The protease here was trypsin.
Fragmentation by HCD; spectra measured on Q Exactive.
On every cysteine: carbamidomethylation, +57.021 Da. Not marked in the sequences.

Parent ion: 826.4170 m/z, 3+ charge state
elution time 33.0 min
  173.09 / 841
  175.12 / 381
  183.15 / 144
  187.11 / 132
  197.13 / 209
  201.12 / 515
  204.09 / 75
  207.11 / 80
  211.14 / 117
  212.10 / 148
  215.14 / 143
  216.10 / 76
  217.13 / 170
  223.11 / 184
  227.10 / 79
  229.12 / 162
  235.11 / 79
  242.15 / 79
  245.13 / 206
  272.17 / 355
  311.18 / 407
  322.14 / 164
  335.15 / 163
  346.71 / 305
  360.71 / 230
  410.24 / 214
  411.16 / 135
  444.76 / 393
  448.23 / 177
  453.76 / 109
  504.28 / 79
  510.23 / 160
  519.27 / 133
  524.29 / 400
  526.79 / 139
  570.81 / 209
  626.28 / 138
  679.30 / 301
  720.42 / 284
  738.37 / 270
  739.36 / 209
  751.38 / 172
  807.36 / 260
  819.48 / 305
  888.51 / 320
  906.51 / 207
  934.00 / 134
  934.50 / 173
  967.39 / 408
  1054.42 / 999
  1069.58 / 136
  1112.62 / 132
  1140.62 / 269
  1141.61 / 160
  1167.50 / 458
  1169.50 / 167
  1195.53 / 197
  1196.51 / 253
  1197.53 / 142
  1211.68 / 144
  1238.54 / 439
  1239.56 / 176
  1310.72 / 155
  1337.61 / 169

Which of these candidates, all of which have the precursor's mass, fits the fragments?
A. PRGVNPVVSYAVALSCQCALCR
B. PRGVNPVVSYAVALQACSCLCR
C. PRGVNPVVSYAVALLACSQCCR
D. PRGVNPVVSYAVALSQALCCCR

PRGVNPVVSYAVALSCQCALCR (A). The b and y ion matches total 23 for A, 19 for B, 18 for C and 19 for D.

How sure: 99%
Fragment assignments: 175.12 y1; 335.15 y2; 448.23 y3; 519.27 y4; 679.30 y5; 807.36 y6; 967.39 y7; 1054.42 y8; 1167.50 y9; 1238.54 y10; 1337.61 y11; 410.24 b4; 524.29 b5; 311.18 b6^2; 720.42 b7; 360.71 b7^2; 819.48 b8; 906.51 b9; 453.76 b9^2; 1069.58 b10; 1140.62 b11; 570.81 b11^2; 1310.72 b13; 888.51 b9-H2O; 444.76 b9-H2O^2; 526.79 b10-NH3^2; 1112.62 a11; 187.11 int. VS; 197.13 int. PV; 201.12 int. LS; 207.11 int. YA-CO; 212.10 int. NP; 235.11 int. YA; 242.15 int. AVA; 322.14 int. SYA